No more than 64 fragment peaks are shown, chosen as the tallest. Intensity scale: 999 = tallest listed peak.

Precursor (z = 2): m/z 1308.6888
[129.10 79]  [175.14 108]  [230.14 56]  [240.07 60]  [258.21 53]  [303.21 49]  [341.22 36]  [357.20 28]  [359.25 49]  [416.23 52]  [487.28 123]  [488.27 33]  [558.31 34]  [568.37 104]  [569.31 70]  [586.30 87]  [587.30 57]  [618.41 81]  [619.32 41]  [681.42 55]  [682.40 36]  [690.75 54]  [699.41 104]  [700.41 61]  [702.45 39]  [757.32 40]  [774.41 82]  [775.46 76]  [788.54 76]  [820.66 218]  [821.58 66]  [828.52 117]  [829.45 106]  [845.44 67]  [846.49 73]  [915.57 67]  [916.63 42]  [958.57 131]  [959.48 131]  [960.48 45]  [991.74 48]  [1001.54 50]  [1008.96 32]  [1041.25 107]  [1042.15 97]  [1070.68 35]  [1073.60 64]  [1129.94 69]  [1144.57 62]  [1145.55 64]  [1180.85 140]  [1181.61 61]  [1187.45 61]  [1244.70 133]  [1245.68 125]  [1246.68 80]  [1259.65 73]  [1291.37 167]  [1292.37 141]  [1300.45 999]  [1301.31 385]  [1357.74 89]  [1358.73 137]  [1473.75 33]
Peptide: EKTKVIESTQDLGNDLAGVMALQR
Match probability: 99%
Modified residues: none; Calculated monoisotopic mass: 2615.3589 Da; Precursor mass error: +1.6 ppm; Cleavages seen: 17 of 23; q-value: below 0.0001; From protein: Spectrin beta chain, non-erythrocytic 1 (Sptbn1, Q62261); Position in protein: 973-996; Order not shown by the fragments: E1-K2, K4-V5, T9-Q10, G13-N14, G18-V19, M20-A21
Peak annotations:
y1: 175.14
y2: 303.21
y3: 416.23
y5: 618.41
y7: 774.41
y8: 845.44
y9: 958.57
y10: 1073.60
y12: 1244.70
y13: 1357.74
b2: 258.21
b3: 359.25
b5: 586.30
b6: 699.41
b7: 828.52
b8: 915.57
b10: 1144.57
b11: 1259.65
y7-NH3: 757.32
b2-H2O: 240.07
b3-H2O: 341.22
b5-H2O: 568.37
b6-H2O: 681.42
a2: 230.14
a5: 558.31
y4 or b4: 487.28
y5 isotope: 619.32
b8 isotope: 916.63
y12 isotope: 1245.68

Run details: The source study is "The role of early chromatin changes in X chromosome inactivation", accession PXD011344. This sample is of Mus musculus origin. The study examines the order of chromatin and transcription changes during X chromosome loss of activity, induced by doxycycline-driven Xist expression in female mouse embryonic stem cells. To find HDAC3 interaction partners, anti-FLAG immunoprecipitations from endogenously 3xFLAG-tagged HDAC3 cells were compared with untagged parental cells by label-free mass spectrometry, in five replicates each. The enzyme used for digestion was trypsin. Acquired on Orbitrap Fusion with HCD. MS2 resolution: low (0.5 m/z tolerance).